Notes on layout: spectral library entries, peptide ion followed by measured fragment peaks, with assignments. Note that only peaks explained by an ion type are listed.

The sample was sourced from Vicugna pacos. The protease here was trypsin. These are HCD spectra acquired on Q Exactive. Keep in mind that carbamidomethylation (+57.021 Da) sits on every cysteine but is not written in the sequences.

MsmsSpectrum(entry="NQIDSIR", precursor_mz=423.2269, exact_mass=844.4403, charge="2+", peaks=[(60.045, 7, "Imm-S"), (84.045, 22, "Imm-Q-NH3"), (86.097, 100, "Imm-L/I"), (87.056, 20, "a1"), (88.040, 13, "Imm-D"), (101.071, 6, "Imm-Q"), (112.087, 6, "Imm-R-NH3"), (158.092, 10, "y1-NH3"), (175.119, 43, "y1"), (226.082, 8, "b2-NH3"), (243.108, 6, "b2"), (271.176, 2, "y2-NH3"), (288.202, 4, "y2"), (357.199, 5, "y6-H2O^2+"), (375.234, 18, "y3"), (490.260, 16, "y4"), (603.344, 6, "y5")])
Chance of being right: 98%